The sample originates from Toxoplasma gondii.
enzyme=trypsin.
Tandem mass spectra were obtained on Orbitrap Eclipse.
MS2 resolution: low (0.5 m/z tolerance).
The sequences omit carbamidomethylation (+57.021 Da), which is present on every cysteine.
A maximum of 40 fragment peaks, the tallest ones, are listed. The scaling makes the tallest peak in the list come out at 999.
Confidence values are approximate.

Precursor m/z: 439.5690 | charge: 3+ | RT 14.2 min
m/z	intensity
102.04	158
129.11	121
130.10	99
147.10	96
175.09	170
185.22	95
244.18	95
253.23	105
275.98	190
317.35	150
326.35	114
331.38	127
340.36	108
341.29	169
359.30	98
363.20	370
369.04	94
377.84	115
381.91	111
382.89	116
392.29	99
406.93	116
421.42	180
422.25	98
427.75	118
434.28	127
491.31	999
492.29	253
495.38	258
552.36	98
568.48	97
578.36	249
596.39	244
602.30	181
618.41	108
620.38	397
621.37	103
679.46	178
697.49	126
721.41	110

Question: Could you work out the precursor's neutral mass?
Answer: That works out to 1315.685 Da: (m/z − 1.00728) × 3.

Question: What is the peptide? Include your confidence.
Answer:
- LRAPGTTEGASTR: near certain, 99%

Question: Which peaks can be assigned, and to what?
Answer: y1+ 175.09, b2-NH3+ 253.23, b7-H2O++ 340.36, b3+ 341.29, y3+ 363.20, y4+ 434.28, y5+ 491.31, y5+ M+1 492.29, b5+ 495.38, b6-H2O+ 578.36, b6+ 596.39, y12++ or y6-H2O+ 602.30, y6+ 620.38, y6+ M+1 621.37, b7-H2O+ 679.46, b7+ 697.49, y7+ 721.41